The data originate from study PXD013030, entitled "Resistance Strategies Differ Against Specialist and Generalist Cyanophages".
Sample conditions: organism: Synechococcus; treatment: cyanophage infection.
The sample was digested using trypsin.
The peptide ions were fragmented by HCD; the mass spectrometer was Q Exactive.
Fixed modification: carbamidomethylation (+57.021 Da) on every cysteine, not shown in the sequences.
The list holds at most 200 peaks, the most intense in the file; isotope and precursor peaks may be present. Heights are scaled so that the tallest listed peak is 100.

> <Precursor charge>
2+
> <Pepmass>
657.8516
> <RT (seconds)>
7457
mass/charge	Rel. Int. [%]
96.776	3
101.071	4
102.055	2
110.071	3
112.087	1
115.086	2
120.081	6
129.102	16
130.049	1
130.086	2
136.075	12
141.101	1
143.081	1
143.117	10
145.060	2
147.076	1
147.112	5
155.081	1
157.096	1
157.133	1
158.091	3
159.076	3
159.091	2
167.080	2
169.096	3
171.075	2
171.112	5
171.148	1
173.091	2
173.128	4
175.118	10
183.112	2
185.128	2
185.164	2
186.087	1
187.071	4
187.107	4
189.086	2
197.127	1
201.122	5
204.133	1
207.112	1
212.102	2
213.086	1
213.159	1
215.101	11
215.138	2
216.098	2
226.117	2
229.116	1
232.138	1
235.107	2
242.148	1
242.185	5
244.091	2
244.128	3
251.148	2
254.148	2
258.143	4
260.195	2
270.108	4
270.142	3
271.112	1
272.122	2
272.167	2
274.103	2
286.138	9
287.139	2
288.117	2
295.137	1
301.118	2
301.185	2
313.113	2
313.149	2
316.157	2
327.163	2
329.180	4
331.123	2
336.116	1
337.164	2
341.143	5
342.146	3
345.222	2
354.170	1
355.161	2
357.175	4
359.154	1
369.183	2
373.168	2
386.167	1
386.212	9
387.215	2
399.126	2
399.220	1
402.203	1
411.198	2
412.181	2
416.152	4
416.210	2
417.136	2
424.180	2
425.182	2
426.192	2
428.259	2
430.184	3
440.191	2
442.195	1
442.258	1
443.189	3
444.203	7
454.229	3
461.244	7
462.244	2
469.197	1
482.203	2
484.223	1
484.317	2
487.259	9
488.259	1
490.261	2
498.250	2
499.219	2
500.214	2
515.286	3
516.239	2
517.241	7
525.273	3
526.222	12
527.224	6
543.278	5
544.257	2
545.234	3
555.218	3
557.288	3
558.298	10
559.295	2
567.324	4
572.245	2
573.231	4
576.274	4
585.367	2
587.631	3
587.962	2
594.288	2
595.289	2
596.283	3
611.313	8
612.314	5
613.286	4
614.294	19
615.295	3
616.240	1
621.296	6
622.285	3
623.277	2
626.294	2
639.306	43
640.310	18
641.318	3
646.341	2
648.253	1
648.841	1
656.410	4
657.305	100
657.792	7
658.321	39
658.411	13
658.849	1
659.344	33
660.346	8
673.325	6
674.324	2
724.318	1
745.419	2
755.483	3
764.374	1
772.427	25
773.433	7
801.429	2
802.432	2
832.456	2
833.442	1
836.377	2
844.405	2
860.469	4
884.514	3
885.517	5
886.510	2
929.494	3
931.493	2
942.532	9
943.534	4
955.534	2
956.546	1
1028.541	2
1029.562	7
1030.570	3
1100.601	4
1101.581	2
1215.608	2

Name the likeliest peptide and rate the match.
VDASGLITATPNR (0.99)

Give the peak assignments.
y1 +R: 175.118
y3 +PN: 386.212
y4 +T: 487.259
y5 +A: 558.298
y7 +IT: 772.427
y8 +L: 885.517
y9 +G: 942.532
y10 +S: 1029.562
y10²⁺: 515.286
y11 +A: 1100.601
b2 +VD: 215.101
b3 +A: 286.138
b4 +S: 373.168
b6 +GL: 543.278
b10: 929.494
y1-NH3: 158.091
y3-NH3: 369.183
b4-H2O: 355.161
b5-H2O: 412.181
a2: 187.107
a3: 258.143
p-H2O²⁺: 648.841
int(ASG): 216.098
int(ATP): 270.142
int(DAS): 274.103
int(TPN-H2O): 295.137
int(TPN): 313.149
int(ASGL): 329.180
int(DASG): 331.123
imm(R-NH3): 112.087
b3 isotope: 287.139
y3 isotope: 387.215
y4 isotope: 488.259
y7 isotope: 773.433
y9 isotope: 943.534
y10 isotope: 1030.570

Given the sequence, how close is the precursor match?
The calculated m/z comes out at 657.8542, for an error of -4.0 ppm.